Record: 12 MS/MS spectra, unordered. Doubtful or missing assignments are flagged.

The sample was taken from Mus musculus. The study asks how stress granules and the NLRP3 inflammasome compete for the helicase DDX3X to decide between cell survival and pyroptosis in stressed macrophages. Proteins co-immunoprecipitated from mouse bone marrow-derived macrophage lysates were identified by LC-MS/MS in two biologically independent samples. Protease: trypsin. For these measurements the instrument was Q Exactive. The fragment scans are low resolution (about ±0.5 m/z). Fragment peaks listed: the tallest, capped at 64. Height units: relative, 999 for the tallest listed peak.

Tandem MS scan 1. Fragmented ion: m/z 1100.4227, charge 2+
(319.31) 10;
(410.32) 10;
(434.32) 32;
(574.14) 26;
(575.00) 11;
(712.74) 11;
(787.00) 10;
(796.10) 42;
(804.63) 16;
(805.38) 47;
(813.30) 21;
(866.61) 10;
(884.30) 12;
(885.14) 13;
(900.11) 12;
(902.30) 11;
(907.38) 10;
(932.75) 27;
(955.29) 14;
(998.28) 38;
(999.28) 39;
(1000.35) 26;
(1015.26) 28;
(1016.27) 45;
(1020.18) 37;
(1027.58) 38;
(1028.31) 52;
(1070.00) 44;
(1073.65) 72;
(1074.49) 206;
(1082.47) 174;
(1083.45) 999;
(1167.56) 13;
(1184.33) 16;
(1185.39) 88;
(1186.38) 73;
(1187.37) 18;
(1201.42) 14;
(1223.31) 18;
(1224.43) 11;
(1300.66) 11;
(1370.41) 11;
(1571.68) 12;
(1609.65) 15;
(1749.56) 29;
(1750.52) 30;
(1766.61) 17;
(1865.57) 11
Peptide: QYANDNGVDGEWTYDDATK with a calcium ion in place of two protons (+37.947 Da); the site is not settled (low)
Peaks accounted for: y4 = 434.32, y7 = 813.30, b9-NH3 = 998.28, y8 = 999.28, y8 M+1 = 1000.35, b9 = 1015.26, b11-NH3 = 1184.33, y10 = 1185.39, y10 M+1 = 1186.38, b11 = 1201.42, b12-NH3 = 1370.41, b15-NH3 = 1749.56, b15-NH3 M+1 = 1750.52, b15 = 1766.61

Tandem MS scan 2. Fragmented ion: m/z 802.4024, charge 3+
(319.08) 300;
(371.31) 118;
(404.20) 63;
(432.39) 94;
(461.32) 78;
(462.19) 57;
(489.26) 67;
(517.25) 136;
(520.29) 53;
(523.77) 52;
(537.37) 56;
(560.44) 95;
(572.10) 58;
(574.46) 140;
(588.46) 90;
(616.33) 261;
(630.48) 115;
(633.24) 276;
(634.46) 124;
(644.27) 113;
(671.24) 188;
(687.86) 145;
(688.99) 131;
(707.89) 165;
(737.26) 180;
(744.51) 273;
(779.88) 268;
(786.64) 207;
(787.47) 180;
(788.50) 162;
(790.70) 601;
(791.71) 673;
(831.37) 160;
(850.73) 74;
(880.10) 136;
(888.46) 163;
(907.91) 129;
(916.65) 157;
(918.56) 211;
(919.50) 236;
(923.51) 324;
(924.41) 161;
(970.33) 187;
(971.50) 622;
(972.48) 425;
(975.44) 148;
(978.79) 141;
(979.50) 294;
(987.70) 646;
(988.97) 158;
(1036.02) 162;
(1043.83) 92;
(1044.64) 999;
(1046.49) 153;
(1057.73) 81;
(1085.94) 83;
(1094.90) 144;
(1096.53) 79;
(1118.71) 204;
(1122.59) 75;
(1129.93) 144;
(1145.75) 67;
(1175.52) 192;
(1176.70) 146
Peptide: NGFIQSLKD[+57.0215]DPSQSTNVLGEAK (very low) / NGFIQSLKDD[+57.0215]PSQSTNVLGEAK (very low) / NGFIQSLKDDPSQSTNVLGE[+57.0215]AK (very low)
These differ only in where the modification sits.
Peaks accounted for for the leading candidate: b3 = 319.08, y4 = 404.20, y5 = 517.25, y10(2+) = 523.77, b10(2+) = 588.46, y6 = 616.33, b13(2+) = 744.51, y8 = 831.37, y16(2+) = 880.10, b8 = 888.46, y9 = 918.56, y17(2+) = 923.51, y18(2+) = 987.70, y10 = 1046.49, b21(2+) = 1129.93, b10 = 1175.52, b10 M+1 = 1176.70

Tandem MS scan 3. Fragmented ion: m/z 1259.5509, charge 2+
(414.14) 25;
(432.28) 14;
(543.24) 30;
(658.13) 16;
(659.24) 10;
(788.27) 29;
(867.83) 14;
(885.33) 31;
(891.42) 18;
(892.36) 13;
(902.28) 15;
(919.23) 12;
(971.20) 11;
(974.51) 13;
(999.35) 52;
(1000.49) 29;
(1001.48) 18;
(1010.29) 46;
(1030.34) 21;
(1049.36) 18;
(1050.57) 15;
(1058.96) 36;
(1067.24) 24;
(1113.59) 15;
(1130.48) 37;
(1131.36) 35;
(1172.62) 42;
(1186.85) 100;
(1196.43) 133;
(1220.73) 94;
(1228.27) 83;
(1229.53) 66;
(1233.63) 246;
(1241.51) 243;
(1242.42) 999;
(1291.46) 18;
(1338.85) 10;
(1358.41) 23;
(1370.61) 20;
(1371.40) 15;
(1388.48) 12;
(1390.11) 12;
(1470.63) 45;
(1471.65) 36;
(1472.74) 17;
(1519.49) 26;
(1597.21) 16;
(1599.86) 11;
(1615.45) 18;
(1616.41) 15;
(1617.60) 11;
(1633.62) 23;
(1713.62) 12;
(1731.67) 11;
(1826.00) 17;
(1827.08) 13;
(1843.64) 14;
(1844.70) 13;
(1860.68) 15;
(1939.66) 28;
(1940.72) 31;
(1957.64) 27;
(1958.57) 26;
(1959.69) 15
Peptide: EQQNAFYEILNMPNLNEEQR, carrying a calcium ion in place of two protons (+37.947 Da) at an undetermined site (high)
Taxon: Staphylococcus aureus
Peaks accounted for: y3-H2O = 414.14, y6 = 788.27, y7-NH3 = 885.33, y7 = 902.28, y8 = 999.35, y8 M+1 = 1000.49, b8-H2O = 1030.34, y9 = 1130.48, b11 = 1388.48, y12 = 1470.63, y12 M+1 = 1471.65, b12 = 1519.49, b16-H2O = 1939.66, b16 = 1957.64, b16 M+1 = 1958.57

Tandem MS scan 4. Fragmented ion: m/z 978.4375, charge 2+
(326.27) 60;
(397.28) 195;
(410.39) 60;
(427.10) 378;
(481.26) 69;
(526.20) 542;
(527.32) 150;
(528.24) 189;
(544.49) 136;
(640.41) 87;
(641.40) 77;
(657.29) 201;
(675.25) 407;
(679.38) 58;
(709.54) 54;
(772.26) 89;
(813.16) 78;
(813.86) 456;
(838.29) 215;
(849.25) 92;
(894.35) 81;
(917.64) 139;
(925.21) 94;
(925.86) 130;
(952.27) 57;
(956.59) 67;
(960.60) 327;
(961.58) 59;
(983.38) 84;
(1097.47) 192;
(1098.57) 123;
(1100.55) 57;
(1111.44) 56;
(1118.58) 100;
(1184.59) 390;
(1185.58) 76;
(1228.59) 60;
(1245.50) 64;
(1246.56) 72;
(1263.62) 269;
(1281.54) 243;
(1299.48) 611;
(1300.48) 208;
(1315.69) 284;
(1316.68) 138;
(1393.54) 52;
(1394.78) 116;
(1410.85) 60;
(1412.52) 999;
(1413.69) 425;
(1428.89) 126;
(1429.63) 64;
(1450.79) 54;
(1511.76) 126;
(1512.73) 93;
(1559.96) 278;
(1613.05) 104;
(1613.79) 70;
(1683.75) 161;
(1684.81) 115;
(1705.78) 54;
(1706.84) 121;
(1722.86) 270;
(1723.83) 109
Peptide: [+57.0215]-NTATVLDSDGSYFMYSK (moderate)
Peaks accounted for: b3-H2O = 326.27, y3 = 397.28, b4-H2O = 427.10, b5-H2O = 526.20, y4 = 528.24, b5 = 544.49, b6-NH3 = 640.41, b6 = 657.29, y5 = 675.25, b7 = 772.26, y6 = 838.29, y7 = 925.21, b9-H2O = 956.59, y9 = 1097.47, y9 M+1 = 1098.57, b11-H2O = 1100.55, b11 = 1118.58, y10 = 1184.59, y10 M+1 = 1185.58, b12-H2O = 1263.62, b12 = 1281.54, y11 = 1299.48, y11 M+1 = 1300.48, y12 = 1412.52, y12 M+1 = 1413.69, y13 = 1511.76, y13 M+1 = 1512.73, y15 = 1683.75, y15 M+1 = 1684.81, b15-NH3 = 1705.78, b15 = 1722.86, b15 M+1 = 1723.83

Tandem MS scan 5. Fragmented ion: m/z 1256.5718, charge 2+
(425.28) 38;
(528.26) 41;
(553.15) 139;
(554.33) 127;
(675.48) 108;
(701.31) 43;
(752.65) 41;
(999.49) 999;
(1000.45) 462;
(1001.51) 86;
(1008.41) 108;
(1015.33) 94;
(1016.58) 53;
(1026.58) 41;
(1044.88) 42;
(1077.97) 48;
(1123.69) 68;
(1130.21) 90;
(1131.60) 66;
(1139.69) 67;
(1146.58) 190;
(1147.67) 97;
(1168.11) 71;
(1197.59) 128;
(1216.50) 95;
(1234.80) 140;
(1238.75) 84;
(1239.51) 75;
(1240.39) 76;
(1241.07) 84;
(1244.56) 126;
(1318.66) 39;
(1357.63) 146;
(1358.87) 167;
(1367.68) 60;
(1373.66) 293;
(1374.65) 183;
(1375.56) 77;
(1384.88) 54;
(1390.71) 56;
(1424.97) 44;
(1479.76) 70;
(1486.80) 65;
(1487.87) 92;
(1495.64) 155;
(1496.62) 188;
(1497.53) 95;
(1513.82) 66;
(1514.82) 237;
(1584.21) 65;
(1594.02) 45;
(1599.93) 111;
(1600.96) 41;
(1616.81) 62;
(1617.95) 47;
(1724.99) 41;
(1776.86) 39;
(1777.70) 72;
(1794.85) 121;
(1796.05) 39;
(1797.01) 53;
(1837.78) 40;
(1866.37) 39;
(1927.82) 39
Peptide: [+57.0215]-DQQSAFYEILNM[+15.9949]PNLNEEQR (very low) / DQQSAFYE[+57.0215]ILNM[+15.9949]PNLNEEQR (very low) / D[+57.0215]QQSAFYEILNM[+15.9949]PNLNEEQR (very low)
These differ only in where the modification sits.
Peaks accounted for for the leading candidate: y5 = 675.48, y8 = 999.49, y8 M+1 = 1000.45, b8-H2O = 1008.41, b8 = 1026.58, b9 = 1139.69, y9 = 1146.58, y9 M+1 = 1147.67, b10-H2O = 1234.80, y11 = 1373.66, y11 M+1 = 1374.65, y12 = 1486.80, b12-H2O = 1495.64, b12-NH3 = 1496.62, b12-NH3 M+1 = 1497.53, b12 = 1513.82, b14 = 1724.99, b15 = 1837.78

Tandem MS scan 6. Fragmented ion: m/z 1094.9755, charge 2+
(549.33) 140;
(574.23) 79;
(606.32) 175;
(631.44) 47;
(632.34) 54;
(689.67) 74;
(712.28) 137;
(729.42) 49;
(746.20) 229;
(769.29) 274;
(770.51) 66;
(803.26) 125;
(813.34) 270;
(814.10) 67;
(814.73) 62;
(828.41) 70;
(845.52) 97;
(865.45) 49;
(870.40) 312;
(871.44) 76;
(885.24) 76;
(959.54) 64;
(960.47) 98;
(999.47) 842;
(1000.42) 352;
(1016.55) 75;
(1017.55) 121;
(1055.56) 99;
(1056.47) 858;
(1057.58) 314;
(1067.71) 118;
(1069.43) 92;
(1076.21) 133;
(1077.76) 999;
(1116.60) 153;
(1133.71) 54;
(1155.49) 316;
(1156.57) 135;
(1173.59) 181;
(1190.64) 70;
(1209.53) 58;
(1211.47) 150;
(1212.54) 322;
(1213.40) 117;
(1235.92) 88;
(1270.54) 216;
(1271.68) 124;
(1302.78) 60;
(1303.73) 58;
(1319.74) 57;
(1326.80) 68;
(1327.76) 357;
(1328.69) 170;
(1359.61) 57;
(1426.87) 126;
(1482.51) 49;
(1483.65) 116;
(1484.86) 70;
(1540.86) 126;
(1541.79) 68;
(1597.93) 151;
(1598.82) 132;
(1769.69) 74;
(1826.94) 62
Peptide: QYANDNGVDGVWTYD[+57.0215]DATK (very low) / QYANDNGVDGVWTYDD[+57.0215]ATK (very low)
These differ only in where the modification sits.
Peaks accounted for for the leading candidate: b5-H2O = 574.23, y5 = 606.32, b7-NH3 = 746.20, y6 = 769.29, b8-NH3 = 845.52, y7 = 870.40, y7 M+1 = 871.44, b9-H2O = 959.54, b9-NH3 = 960.47, b10-H2O = 1016.55, b10-NH3 = 1017.55, y8 = 1056.47, y8 M+1 = 1057.58, b11-NH3 = 1116.60, b11 = 1133.71, y9 = 1155.49, y9 M+1 = 1156.57, y10 = 1212.54, y10 M+1 = 1213.40, b12 = 1319.74, y11 = 1327.76, y11 M+1 = 1328.69, y12 = 1426.87, y13 = 1483.65, y14 = 1597.93, y14 M+1 = 1598.82, y16 = 1826.94

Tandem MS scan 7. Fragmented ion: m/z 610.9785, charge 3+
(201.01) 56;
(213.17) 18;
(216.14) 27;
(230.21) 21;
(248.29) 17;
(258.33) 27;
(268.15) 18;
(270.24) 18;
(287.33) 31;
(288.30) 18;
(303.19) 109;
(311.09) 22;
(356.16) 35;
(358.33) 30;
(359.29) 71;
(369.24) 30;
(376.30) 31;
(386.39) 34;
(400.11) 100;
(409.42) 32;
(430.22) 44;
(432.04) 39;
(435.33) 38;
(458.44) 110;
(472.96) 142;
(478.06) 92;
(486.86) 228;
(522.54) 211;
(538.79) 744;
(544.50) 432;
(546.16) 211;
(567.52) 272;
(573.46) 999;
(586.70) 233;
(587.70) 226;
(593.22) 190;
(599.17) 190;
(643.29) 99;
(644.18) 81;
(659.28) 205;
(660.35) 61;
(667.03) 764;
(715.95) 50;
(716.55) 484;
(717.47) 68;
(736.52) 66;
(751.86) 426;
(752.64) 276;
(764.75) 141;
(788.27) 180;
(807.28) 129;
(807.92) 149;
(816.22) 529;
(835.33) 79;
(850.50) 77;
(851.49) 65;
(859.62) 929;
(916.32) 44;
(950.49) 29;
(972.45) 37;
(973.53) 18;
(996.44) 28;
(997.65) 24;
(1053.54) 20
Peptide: ISQAVHAAH[+57.0215]AEINEAGR (low) / ISQAVH[+57.0215]AAHAEINEAGR (very low)
These differ only in where the modification sits.
Peaks accounted for for the leading candidate: b2 = 201.01, y3 = 303.19, b3-H2O = 311.09, b4 = 400.11, y8(2+) = 430.22, y4 = 432.04, b9(2+) = 486.86, b10(2+) = 522.54, y15(3+) = 544.50, y5 = 546.16, y16(3+) = 573.46, b11(2+) = 586.70, b12(2+) = 643.29, y6 = 659.28, y6 M+1 = 660.35, y12(2+) = 667.03, y13(2+) = 716.55, y14(2+) = 751.86, b14(2+) = 764.75, y7 = 788.27, y15(2+) = 816.22, y16(2+) = 859.62, b9 = 972.45, b9 M+1 = 973.53, y9 = 1053.54

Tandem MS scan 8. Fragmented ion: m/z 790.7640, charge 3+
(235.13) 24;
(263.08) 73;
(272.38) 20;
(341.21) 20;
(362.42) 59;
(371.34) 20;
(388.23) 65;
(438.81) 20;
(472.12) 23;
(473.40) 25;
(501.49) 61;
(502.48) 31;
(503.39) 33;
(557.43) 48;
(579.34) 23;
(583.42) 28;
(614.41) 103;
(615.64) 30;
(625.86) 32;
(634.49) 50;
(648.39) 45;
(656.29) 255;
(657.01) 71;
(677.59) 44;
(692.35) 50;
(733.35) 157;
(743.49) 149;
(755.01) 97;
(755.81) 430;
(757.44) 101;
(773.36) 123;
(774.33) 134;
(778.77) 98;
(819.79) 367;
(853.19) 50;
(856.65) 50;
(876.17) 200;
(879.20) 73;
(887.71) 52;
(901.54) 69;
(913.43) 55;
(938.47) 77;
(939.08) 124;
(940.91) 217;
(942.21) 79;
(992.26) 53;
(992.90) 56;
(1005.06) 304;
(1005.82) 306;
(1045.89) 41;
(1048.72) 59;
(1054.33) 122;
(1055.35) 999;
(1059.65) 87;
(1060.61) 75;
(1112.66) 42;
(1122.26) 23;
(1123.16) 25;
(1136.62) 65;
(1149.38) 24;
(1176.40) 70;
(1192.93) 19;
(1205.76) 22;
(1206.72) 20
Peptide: VYVEELKPTPEGD[+57.0215]LEILLQK (very low) / VYVEELKPTPE[+57.0215]GDLEILLQK (very low)
These differ only in where the modification sits.
Peaks accounted for for the leading candidate: a2 = 235.13, b2 = 263.08, y3 = 388.23, y5 = 614.41, y11(2+) = 656.29, b6 = 733.35, y6 = 743.49, y13(2+) = 755.81, y14(2+) = 819.79, y7 = 856.65, y15(2+) = 876.17, y16(2+) = 940.91, y17(2+) = 1005.06, b18(2+) = 1048.72, y18(2+) = 1054.33, b9 = 1059.65, b19(2+) = 1112.66

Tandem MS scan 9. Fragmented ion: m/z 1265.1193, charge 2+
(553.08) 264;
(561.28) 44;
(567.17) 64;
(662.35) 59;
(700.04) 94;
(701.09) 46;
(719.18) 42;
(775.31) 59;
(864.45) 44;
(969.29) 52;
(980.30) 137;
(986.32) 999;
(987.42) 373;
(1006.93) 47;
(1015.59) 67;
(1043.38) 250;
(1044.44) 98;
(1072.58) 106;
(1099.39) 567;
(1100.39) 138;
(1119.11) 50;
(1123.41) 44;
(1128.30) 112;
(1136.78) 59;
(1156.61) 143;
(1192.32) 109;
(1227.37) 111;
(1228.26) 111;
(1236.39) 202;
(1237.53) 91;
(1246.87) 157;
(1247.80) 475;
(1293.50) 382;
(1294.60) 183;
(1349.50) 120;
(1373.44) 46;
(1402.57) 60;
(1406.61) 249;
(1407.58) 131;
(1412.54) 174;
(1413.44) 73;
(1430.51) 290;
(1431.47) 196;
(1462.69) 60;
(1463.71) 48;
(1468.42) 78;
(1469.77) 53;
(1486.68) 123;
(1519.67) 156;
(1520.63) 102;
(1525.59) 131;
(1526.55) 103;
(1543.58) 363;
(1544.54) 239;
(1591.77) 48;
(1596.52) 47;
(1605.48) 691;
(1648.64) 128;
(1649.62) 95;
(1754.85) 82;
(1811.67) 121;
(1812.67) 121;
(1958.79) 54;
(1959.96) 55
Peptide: EQQNAFYEILH[+57.0215]LPNLTEEQR (moderate)
Peaks accounted for: b5-H2O = 553.08, y4 = 561.28, y5 = 662.35, b6-H2O = 700.04, y6 = 775.31, y8-NH3 = 969.29, y8 = 986.32, y8 M+1 = 987.42, y16(2+) = 1015.59, y17(2+) = 1072.58, y9 = 1099.39, y9 M+1 = 1100.39, b9 = 1123.41, b10 = 1236.39, b10 M+1 = 1237.53, y10 = 1293.50, y10 M+1 = 1294.60, a11 = 1402.57, y11 = 1406.61, y11 M+1 = 1407.58, b11-H2O = 1412.54, b11 = 1430.51, b11 M+1 = 1431.47, y12 = 1519.67, y12 M+1 = 1520.63, b12-H2O = 1525.59, b12 = 1543.58, b12 M+1 = 1544.54, y13 = 1648.64, y13 M+1 = 1649.62, y14 = 1811.67, y14 M+1 = 1812.67, y15 = 1958.79, y15 M+1 = 1959.96

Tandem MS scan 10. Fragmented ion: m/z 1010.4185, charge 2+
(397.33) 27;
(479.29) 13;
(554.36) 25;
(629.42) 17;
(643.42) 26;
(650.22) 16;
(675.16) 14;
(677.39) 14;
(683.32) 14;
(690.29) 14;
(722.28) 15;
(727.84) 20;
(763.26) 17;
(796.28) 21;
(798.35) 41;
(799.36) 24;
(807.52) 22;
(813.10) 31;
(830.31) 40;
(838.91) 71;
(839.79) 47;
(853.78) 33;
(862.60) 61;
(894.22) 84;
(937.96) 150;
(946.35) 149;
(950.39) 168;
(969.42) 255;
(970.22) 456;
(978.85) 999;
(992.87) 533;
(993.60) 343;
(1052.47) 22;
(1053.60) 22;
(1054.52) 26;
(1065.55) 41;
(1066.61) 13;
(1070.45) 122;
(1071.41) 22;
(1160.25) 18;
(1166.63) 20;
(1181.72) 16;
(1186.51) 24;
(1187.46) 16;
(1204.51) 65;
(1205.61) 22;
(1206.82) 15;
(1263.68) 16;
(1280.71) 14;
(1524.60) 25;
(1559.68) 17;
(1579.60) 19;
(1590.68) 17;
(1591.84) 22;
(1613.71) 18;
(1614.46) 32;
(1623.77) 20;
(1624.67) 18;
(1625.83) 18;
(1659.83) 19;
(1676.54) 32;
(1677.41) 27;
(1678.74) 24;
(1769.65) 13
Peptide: NTQPIM[+15.9949]DTDGSYFVYSK and a calcium ion in place of two protons (+37.947 Da), position not fixed by the fragments (high)
Peaks accounted for: y3 = 397.33, b5 = 554.36, y5 = 643.42, y14(2+) = 838.91, y15-H2O(2+) = 894.22, y8 = 950.39, b9-H2O = 1052.47, y9 = 1065.55, y9 M+1 = 1066.61, b9 = 1070.45, b9 M+1 = 1071.41, y10 = 1166.63, a11 = 1186.51, b13 = 1524.60

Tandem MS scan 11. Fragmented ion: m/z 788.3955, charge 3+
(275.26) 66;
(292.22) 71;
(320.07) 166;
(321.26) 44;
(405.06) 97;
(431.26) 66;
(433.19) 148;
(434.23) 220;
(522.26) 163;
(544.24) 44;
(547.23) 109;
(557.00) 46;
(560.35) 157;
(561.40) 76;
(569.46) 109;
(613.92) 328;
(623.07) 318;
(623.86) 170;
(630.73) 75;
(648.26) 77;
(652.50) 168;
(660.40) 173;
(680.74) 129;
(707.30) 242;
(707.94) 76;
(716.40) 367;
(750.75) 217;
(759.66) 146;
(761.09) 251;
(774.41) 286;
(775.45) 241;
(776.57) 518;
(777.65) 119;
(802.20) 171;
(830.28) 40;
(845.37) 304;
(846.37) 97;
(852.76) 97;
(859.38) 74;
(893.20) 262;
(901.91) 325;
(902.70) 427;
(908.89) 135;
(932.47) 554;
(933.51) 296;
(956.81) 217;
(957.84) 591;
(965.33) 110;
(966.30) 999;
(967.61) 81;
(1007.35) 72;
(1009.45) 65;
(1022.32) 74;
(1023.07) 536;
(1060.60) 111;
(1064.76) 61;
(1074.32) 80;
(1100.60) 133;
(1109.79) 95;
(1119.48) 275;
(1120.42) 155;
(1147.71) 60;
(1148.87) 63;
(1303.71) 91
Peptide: VFARN[+0.9840]AADSVSEPSESTGPITVK (low)
Peaks accounted for: b11(2+) = 560.35, y12(2+) = 623.07, b6 = 660.40, y15(2+) = 759.66, y8 = 802.20, y17(2+) = 852.76, b20(2+) = 1009.45, b11 = 1119.48, b11 M+1 = 1120.42

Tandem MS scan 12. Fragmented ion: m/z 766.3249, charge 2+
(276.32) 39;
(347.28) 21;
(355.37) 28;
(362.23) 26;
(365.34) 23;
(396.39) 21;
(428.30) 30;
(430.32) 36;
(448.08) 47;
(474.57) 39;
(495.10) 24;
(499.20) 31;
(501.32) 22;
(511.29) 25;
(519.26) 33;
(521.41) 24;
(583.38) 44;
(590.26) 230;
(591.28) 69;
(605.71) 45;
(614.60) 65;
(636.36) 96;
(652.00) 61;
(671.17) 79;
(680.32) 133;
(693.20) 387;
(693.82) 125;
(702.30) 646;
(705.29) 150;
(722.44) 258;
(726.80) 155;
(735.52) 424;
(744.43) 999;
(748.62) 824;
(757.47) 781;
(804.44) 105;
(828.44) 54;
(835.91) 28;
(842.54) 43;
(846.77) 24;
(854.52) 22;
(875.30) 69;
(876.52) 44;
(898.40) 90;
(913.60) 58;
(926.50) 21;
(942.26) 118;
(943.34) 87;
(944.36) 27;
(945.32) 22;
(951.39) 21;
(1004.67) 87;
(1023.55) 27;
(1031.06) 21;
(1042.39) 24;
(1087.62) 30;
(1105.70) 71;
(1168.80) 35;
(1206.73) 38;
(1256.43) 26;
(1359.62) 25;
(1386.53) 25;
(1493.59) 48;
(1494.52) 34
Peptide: GETTTEAVDAATAEK + a calcium ion in place of two protons (+37.947 Da) (site open) (high)
Taxon: Streptococcus sp.
Peaks accounted for: y3 = 347.28, y4 = 448.08, y5-H2O = 501.32, y5 = 519.26, y6 = 590.26, y6 M+1 = 591.28, y7 = 705.29, precursor-H2O(2+) = 757.47, y8 = 804.44, y9 = 875.30, b9 = 942.26, b9 M+1 = 943.34, y10 = 1004.67, y11-H2O = 1087.62, y12 = 1206.73, b13 = 1256.43